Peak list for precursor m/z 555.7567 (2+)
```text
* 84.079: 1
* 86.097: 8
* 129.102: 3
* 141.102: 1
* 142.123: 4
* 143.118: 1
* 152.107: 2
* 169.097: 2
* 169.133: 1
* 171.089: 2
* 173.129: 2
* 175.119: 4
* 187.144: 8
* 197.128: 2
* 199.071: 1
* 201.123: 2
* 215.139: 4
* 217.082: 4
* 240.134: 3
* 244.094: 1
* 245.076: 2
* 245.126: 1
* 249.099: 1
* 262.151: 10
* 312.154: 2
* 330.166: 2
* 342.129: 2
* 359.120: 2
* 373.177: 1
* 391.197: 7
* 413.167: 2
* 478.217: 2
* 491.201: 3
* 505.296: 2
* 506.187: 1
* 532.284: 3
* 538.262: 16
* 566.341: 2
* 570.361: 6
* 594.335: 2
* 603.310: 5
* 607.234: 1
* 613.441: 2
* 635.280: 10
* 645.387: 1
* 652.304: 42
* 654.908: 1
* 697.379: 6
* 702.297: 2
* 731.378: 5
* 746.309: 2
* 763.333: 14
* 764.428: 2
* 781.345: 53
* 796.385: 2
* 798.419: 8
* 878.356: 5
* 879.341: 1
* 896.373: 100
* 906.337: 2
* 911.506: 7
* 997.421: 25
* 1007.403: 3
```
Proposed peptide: LTDENFESR, 0.99
Chemical formula: C46H71N13O19
Error: -0.1 ppm
Matched intensity: 77%
Bond coverage: 8 of 8
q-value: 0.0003
Source protein: Protein disulfide-isomerase A3 (Pdia3, P27773)
Location: 30-38
Species: Mus musculus
Observed mass: 1109.499 Da
Marked peaks:
immonium L/I 86.097
y1 175.119
a2 187.144
b2-H2O 197.128
int(TD-H2O) 199.071
b2 215.139
int(TD) 217.082
int(EN) 244.094
int(DE) 245.076
y2-NH3 245.126
y2 262.151
b3-H2O 312.154
b3 330.166
int(DEN) 359.120
y3 391.197
int(DENF) 506.187
y4 538.262
y5-NH3 635.280
y5 652.304
y6-H2O 763.333
y6 781.345
y7-H2O 878.356
y7-NH3 879.341
y7 896.373
y8 997.421

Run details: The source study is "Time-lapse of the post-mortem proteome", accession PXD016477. The sample is from Mus musculus. Sample details: strain: CBB6F1; material: mandible (dentary); genotype: wild type; treatment: post-mortem at 21 °C; time: 24 h post-mortem. The proteins were cleaved with trypsin. Instrument of acquisition: Q Exactive.